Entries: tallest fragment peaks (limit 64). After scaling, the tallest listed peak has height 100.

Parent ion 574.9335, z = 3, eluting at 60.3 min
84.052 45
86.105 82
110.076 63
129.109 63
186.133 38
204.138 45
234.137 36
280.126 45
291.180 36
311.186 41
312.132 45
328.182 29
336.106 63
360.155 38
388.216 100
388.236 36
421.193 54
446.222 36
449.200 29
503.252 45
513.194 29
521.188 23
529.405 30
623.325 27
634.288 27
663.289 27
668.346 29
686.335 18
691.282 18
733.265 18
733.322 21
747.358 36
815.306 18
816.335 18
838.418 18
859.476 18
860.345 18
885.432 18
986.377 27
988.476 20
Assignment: M[Oxidation]MGLQNADVIMDPSGK
Conf.: likely, 75%
Next best: MM[Oxidation]GLQNADVIMDPSGK (unlikely, 25%)
From protein: Iron-sulfur cluster carrier protein (mrp, Q9ZMM5); Species: Helicobacter pylori; Neutral mass: 1721.779 Da
Identified fragments for the leading candidate:
* 388.216 = y4
* 336.106 = b3
* 421.193 = a4
* 204.138 = y2
* 503.252 = y5
* 360.155 = int. IMD
* 747.358 = y7
* 328.182 = int. DVI
* 449.200 = b4
* 663.289 = a6
* 634.288 = y6
* 860.345 = b8-NH3
* 691.282 = b6

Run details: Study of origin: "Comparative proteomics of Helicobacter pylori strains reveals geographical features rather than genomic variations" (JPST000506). The sample: organism: Helicobacter pylori. The digestion used trypsin.